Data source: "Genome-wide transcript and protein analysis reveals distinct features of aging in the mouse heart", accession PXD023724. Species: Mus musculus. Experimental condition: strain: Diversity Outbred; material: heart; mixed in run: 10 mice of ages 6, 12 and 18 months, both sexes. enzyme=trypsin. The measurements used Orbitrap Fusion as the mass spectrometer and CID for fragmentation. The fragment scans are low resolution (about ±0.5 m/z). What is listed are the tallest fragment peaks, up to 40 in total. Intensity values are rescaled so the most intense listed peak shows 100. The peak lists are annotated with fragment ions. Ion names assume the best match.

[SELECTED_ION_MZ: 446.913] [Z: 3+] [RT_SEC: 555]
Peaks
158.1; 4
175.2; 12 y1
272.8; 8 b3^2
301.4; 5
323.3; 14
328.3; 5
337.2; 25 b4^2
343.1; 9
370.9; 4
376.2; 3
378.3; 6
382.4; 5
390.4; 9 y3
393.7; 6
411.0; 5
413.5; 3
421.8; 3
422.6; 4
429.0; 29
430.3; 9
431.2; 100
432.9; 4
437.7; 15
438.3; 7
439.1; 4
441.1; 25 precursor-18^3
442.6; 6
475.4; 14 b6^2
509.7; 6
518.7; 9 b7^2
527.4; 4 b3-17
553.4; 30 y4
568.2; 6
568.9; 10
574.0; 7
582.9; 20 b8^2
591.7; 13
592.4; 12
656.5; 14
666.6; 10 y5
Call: [TMT6plex]-RASEIYSQR (99%)
Modifications: a TMT 6/10/11-plex tag on the N-terminus
Formula: C54[13C]4H96N17[15N]O18
Calculated mass: 1337.7255 Da
Explained intensity: 34%
Bond coverage: 6 of 8
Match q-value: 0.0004
Protein's organism: Mus musculus
Neutral mass: 1337.717 Da